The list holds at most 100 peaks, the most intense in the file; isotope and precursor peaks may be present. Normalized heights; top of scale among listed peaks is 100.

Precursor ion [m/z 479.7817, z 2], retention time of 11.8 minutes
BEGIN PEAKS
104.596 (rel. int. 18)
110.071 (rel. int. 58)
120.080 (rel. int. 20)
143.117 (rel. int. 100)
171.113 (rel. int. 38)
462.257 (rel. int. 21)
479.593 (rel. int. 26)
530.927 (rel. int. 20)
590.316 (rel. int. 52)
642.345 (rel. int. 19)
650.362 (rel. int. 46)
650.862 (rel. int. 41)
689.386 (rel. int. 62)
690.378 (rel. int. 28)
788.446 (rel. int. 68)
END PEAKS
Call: GIVVQSVEK
Confidence: 99%
Mods: none
Monoisotopic mass: 957.5495 Da
Explained intensity: 55%
Cleavages seen: 4 of 8
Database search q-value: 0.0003
Protein: 23S rRNA (Guanosine(2251)-2'-O)-methyltransferase RlmB (CPZ25_010555, A0A4P9C8D2)
Order not fixed by the main ion series: G1-I2, S6-K9
Fragment annotation: a2 = 143.117, b2 = 171.113, y4 = 462.257, y5 = 590.316, y6 = 689.386, y7 = 788.446

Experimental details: Source organism: Eubacterium maltosivorans. Protease used: trypsin. For these measurements the instrument was Orbitrap Exploris 480 and fragmentation was done by HCD.